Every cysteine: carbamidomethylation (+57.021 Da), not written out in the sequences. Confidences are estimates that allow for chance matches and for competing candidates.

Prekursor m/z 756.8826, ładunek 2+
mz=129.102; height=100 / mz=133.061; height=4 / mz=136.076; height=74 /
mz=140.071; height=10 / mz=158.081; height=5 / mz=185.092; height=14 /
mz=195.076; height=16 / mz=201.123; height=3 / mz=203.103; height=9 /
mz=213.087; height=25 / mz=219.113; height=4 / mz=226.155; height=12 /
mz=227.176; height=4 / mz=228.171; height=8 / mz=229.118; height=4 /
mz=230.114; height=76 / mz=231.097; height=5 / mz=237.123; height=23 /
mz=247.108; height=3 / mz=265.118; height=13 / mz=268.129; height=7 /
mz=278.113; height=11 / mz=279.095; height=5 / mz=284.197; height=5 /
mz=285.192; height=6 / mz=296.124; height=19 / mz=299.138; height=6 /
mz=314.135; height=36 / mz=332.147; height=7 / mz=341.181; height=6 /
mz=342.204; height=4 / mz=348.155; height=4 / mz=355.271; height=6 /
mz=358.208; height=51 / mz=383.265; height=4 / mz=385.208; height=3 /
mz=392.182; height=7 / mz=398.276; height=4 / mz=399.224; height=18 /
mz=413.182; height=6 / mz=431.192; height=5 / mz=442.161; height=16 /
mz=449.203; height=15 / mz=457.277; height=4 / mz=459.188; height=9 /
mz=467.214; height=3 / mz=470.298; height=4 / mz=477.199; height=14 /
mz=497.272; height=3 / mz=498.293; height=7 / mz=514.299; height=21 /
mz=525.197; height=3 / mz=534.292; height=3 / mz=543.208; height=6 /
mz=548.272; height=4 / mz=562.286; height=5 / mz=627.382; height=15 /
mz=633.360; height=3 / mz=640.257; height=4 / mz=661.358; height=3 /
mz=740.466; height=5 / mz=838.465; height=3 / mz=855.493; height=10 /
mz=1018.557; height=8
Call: ETTYYDILGVKPN
ID confidence: 99%
Close rivals: nothing close
Modifications: none
Chemical formula: C69H105N15O23
Mass error: -0.1 ppm
Share of listed intensity explained: 66%
Bonds covered: 11 of 12
Termini: one end was not made by the enzyme
Peaks accounted for:
133.061  y1
136.076  immonium Y
201.123  int DI-CO
203.103  a2
213.087  b2-H2O
226.155  int KP
227.176  int IL
228.171  int VK
229.118  int DI
230.114  y2
231.097  b2
237.123  int TY-CO
247.108  int TY-H2O
265.118  int TY
279.095  int YD
284.197  int ILG
285.192  int GVK
314.135  b3-H2O
332.147  b3
341.181  y3-NH3
342.204  int DIL
358.208  y3
383.265  int ILGV
392.182  int YDI
398.276  int LGVK
399.224  int DILG
442.161  int YYD
457.277  y4
477.199  b4-H2O
497.272  y5-NH3
514.299  y5
543.208  int TYYD
627.382  y6
640.257  b5-H2O
740.466  y7
838.465  y8-NH3
855.493  y8
1018.557  y9

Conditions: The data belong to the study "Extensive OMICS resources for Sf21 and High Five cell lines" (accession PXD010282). Species in the dataset: Spodoptera frugiperda and Trichoplusia ni. Sample conditions: strain: Sf21; material: cells; extract: tryptic peptides, high pH reversed-phase prefractionated; method: MaxQuant Andromeda peak list, HCD FTMS. The protease here was trypsin. Peaks come from MaxQuant's processed lists, in which most multiply charged fragments are given as 1+.